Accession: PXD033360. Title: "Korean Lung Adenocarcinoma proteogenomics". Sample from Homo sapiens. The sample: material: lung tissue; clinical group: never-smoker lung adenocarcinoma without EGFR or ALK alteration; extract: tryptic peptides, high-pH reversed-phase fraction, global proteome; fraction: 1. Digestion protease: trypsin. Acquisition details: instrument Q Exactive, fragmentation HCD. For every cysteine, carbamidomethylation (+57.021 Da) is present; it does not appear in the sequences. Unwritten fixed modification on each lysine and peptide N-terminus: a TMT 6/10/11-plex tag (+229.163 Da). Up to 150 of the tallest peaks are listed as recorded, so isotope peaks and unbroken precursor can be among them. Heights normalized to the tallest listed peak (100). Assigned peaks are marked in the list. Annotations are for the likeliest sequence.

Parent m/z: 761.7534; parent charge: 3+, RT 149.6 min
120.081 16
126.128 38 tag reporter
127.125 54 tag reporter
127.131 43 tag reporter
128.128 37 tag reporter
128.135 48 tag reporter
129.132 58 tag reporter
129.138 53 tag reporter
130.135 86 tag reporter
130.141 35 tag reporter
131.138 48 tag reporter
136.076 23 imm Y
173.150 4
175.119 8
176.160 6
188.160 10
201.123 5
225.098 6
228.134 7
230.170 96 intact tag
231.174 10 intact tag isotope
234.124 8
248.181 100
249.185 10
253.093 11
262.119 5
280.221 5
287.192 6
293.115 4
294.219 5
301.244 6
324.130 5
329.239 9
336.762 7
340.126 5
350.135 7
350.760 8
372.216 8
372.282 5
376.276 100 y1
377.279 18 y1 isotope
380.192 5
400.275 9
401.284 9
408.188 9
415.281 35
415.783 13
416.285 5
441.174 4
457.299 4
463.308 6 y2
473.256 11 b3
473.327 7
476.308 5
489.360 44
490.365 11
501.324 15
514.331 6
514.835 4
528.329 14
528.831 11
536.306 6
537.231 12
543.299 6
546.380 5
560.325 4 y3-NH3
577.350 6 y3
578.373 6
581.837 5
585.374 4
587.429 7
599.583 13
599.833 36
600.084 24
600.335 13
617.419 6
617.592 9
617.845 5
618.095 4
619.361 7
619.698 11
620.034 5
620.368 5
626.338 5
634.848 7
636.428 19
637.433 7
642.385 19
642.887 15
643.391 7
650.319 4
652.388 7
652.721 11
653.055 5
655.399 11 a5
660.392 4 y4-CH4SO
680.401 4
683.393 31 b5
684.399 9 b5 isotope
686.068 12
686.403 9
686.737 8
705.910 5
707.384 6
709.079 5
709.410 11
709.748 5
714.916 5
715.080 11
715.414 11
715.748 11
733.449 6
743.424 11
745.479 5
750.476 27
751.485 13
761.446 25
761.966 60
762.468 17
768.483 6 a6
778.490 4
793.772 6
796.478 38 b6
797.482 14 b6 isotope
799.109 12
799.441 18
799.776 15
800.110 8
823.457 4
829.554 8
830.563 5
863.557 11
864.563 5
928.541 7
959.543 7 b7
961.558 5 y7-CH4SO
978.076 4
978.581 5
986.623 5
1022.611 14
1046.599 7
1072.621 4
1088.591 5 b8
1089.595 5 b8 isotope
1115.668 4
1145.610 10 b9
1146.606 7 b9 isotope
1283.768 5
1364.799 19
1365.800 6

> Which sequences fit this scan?
EGGPLLYEGISLTM(+15.99)NSK
Reliability: high, 90%
Alternatives: n/a

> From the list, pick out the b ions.
b3, b5, b6, b7, b8 and b9.

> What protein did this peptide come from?
Prolyl 3-hydroxylase 1 (P3H1, Q32P28), residues 448 to 464.

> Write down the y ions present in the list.
y1, y2 and y3.